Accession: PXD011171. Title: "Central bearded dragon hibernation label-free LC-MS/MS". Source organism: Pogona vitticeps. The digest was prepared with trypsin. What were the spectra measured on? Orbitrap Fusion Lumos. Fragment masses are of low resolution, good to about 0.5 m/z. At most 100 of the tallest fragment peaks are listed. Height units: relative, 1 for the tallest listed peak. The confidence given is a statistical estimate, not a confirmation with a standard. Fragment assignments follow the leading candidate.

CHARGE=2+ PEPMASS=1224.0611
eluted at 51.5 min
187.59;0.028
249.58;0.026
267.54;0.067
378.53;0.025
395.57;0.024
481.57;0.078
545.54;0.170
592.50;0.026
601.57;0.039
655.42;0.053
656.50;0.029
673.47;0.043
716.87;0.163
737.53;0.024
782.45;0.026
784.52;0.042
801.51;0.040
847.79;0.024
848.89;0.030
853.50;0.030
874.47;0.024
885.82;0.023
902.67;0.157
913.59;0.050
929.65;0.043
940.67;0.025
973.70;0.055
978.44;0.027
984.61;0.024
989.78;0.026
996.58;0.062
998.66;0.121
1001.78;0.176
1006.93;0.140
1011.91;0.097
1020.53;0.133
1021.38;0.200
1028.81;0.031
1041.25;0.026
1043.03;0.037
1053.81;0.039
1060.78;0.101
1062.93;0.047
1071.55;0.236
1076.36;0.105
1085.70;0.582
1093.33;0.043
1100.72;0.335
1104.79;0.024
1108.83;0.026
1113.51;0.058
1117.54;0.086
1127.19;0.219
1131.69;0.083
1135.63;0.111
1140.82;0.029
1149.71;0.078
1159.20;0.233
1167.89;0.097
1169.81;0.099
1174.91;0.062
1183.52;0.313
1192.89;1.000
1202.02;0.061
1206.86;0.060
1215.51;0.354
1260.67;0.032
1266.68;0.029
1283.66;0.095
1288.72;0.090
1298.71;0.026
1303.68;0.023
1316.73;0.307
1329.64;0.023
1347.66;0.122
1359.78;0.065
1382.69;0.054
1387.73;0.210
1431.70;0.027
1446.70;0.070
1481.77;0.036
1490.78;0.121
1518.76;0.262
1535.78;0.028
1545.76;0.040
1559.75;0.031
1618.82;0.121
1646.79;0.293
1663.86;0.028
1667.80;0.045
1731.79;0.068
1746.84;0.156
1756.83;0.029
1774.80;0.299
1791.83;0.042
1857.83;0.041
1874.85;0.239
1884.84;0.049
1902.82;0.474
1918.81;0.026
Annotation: {"y(4)": 545.54, "y(5) +Q": 673.47, "y(6) +Q": 801.51, "y(7) +Q": 929.65, "y(8) +M": 1060.78, "y(9) +A": 1131.69, "y(10) +E": 1260.67, "y(11) +S": 1347.66, "y(12) +V": 1446.70, "y(13) +V": 1545.76, "y(15) +GE": 1731.79, "b(5)": 601.57, "b(8) +DGE": 902.67, "b(9) +V": 1001.78, "b(10) +V": 1100.72, "b(12) +SE": 1316.73, "b(13) +A": 1387.73, "b(14) +M": 1518.76, "b(15) +Q": 1646.79, "b(16) +Q": 1774.80, "b(17) +Q": 1902.82, "b(18)++ +H": 1020.53, "y(5)-H2O": 655.42, "y(6)-NH3": 784.52, "y(9)-H2O": 1113.51, "y(11)-H2O": 1329.64, "b(9)-NH3": 984.61, "b(11)-H2O": 1169.81, "b(12)-H2O": 1298.71, "b(16)-H2O": 1756.83, "b(17)-H2O": 1884.84, "a(8)": 874.47, "a(9)": 973.70, "a(12)": 1288.72, "a(13)": 1359.78, "a(14)": 1490.78, "a(15)": 1618.82, "a(16)": 1746.84, "precursor-H2O++": 1215.51}
Match: TIETRDGEVVSEAMQQQHEM[+15.9949]L, confident, 98%
Chemical formula: C99H163N29O39S2 | Precursor error: -1.1 ppm | Explained intensity: 46% | Cleavages seen: 13 of 20 | Source protein: Desmin (DES, A0A6J0THG0) | Organism: Pogona vitticeps | Order not shown by the fragments: T1-R5, G7-E8, E19-L21